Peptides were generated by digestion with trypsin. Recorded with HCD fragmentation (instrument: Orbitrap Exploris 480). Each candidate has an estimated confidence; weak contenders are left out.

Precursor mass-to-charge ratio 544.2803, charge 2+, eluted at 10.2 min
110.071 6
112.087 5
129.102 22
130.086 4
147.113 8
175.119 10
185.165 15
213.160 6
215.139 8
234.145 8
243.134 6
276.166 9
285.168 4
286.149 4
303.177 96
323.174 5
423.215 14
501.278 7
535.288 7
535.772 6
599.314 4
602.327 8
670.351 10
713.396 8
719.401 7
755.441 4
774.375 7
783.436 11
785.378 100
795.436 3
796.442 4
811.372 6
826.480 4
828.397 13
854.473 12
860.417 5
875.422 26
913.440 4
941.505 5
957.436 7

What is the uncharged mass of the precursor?
Applying (m/z − 1.00728) × 2 yields 1086.546 Da.

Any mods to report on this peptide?
No, there is none to report.

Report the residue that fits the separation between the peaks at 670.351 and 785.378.
The difference is 115.027, which corresponds to aspartate (D), residue mass 115.027.

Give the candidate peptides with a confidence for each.
IEAERADQR 99%

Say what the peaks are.
175.119 [y1 +R]; 303.177 [y2 +Q]; 323.174 [y5++ +RAD]; 423.215 [y7++ +AE]; 243.134 [b2 +IE]; 599.314 [b5 +AER]; 670.351 [b6 +A]; 785.378 [b7 +D]; 913.440 [b8 +Q]; 285.168 [y2-H2O]; 286.149 [y2-NH3]; 828.397 [y7-NH3]; 957.436 [y8-NH3]; 215.139 [a2]; 112.087 [imm R-NH3]

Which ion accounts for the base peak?
The peak at m/z 785.378 belongs to b7, i.e. the first 7 residues (IEAERAD), charge 1+.

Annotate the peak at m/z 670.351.
Assignment for m/z 670.351: b6, i.e. the first 6 residues (IEAERA), charge 1+.

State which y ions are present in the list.
y1, y2, y5 and y7.